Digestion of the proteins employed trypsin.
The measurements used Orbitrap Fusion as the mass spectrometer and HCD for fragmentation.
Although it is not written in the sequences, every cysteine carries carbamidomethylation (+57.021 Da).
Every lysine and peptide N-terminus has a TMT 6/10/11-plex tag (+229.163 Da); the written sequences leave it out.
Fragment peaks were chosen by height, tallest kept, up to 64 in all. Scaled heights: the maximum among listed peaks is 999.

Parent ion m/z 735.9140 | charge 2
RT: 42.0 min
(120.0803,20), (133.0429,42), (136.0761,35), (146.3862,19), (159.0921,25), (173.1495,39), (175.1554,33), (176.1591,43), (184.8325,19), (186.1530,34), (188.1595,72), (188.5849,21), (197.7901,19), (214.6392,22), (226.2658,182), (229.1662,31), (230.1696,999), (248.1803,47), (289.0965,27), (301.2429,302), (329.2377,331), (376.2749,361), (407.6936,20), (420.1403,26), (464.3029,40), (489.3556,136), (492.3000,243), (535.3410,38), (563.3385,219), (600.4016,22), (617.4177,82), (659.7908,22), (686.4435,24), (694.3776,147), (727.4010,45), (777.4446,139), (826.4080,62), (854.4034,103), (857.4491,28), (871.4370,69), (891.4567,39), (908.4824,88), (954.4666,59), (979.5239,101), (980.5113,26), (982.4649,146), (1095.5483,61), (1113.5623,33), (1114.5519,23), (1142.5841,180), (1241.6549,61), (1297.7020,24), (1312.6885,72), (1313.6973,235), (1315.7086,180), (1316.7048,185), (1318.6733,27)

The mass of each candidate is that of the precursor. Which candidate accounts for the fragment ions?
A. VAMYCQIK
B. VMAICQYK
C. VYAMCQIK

Answer: C
b and y ions matched in the spectrum: 10 for A, 4 for B and 14 for C.

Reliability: high, 99%
Fragment ions: 133.04 (imm C(cam)); 136.08 (imm Y); 230.17 (cleaved tag); 289.10 (internal-CQ); 301.24 (a1); 329.24 (b1); 376.27 (y1); 464.30 (a2); 489.36 (y2); 492.30 (b2); 535.34 (a3); 563.34 (b3); 617.42 (y3); 694.38 (b4); 727.40 (parent-NH3^2); 777.44 (y4); 826.41 (a5); 854.40 (b5); 891.46 (y5-NH3); 908.48 (y5); 954.47 (a6); 979.52 (y6); 982.46 (b6); 1095.55 (b7); 1142.58 (y7)